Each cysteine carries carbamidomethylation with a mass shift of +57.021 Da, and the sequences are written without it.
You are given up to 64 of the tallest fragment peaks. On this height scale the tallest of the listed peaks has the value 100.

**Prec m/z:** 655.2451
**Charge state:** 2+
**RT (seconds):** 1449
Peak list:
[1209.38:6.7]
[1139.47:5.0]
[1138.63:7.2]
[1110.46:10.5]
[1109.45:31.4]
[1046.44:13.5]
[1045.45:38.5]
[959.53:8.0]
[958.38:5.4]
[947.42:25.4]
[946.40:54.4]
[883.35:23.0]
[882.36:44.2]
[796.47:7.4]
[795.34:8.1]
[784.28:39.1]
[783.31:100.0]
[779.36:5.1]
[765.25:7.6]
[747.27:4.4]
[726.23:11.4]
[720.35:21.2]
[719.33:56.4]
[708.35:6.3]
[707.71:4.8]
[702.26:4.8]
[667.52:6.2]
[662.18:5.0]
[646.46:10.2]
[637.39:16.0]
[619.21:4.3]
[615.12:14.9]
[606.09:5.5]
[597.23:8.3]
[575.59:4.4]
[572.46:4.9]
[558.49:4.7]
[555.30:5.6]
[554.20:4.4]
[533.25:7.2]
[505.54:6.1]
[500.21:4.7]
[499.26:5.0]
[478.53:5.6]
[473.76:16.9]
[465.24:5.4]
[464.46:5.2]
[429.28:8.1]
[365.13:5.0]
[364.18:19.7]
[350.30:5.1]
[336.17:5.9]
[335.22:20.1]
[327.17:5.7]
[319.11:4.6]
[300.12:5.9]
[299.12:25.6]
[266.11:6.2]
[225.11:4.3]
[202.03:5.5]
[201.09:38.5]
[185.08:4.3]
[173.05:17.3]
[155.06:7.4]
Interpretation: AEYYGEM(+15.99)DCR - almost certain
Elemental formula: C53H76N14O21S2
Theoretical neutral mass: 1308.4751 Da
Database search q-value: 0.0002
Observed mass: 1308.476 Da
Labelled peaks:
783.31 → y6
946.40 → y7
784.28 → y6+i
201.09 → b2
1109.45 → y8
947.42 → y7+i
335.22 → y2
364.18 → b3
173.05 → a2
473.76 → y7^2
726.23 → y5
1110.46 → y8+i
646.46 → prec-H2O^2
597.23 → y4
765.25 → y6-H2O
708.35 → y5-H2O
555.30 → y8^2
958.38 → b8-NH3
365.13 → b3+i
499.26 → a4

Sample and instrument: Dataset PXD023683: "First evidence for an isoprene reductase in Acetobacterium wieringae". Conditions of this sample: organism: enrichment culture (Acetobacterium wieringae and Comamonas sp.); material: cells; medium: H2/bicarbonate minimal medium; treatment: isoprene; time: 10 days. Proteins were cut into peptides with trypsin. Fragment spectra were generated by HCD and measured on Orbitrap Fusion Lumos. Low-resolution MS/MS; allow 0.5 m/z on fragment masses.